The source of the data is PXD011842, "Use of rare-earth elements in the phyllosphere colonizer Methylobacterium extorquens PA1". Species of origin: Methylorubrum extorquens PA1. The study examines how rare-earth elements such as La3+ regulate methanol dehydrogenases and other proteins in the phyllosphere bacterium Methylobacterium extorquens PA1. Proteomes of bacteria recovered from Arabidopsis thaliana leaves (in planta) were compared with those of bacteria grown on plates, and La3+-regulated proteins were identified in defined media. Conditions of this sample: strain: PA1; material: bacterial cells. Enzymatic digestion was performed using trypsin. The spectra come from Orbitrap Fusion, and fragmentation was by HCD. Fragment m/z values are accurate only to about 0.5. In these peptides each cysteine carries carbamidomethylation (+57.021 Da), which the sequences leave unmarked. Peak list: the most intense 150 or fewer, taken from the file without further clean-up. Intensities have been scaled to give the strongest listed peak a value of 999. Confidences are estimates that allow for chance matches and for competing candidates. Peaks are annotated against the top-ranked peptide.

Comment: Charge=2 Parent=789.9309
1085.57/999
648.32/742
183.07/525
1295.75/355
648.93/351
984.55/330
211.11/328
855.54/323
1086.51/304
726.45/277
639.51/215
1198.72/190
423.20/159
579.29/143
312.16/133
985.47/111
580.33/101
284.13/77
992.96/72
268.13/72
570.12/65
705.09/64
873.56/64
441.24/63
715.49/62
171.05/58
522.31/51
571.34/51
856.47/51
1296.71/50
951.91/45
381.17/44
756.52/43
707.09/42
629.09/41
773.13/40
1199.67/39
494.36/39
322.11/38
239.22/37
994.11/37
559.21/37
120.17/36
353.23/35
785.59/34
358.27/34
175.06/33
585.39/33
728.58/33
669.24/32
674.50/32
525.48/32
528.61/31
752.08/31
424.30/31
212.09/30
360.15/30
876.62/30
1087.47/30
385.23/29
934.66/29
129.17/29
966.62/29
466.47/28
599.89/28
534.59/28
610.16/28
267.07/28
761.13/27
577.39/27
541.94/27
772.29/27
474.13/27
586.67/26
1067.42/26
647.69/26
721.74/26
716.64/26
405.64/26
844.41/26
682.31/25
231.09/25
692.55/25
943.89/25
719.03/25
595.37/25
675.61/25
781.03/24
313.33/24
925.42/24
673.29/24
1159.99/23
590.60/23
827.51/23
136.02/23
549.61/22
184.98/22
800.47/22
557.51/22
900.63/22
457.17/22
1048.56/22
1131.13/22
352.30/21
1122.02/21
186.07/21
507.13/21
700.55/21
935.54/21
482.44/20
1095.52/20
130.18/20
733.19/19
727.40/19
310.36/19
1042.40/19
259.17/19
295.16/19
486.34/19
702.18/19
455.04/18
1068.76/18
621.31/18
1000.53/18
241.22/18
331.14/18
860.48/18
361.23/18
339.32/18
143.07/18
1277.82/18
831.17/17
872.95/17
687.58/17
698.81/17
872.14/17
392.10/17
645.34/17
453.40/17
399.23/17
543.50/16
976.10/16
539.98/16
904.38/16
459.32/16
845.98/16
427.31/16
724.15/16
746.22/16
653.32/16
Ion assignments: 1085.57 (y9); 648.32 (y11(2+)); 1295.75 (y11); 984.55 (y8); 855.54 (y7); 1086.51 (y9 13C); 726.45 (y6); 639.51 (y11-18(2+)); 1198.72 (y10); 423.20 (y3); 579.29 (y5); 985.47 (y8 13C); 284.13 (b3); 171.05 (b2); 522.31 (y4); 856.47 (y7 13C); 1296.71 (y11 13C); 381.17 (b4); 1199.67 (y10 13C); 494.36 (b5); 322.11 (y2); 120.17 (imm F); 353.23 (a4); 175.06 (y1); 424.30 (y3 13C); 466.47 (a5); 577.39 (b6-18); 595.37 (b6); 727.40 (y6 13C)
Putative peptide: LGLPITEEFGVTFR
Posterior probability: 0.99
Error: +1.2 ppm
Share of listed intensity explained: 52%
Backbone bonds with an ion: 12 of 13
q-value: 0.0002
Source protein: Outer membrane protein assembly factor BamA (bamA, A0A2N9ASX0)
Protein positions: 526-539
Order not shown by the fragments: L1-G2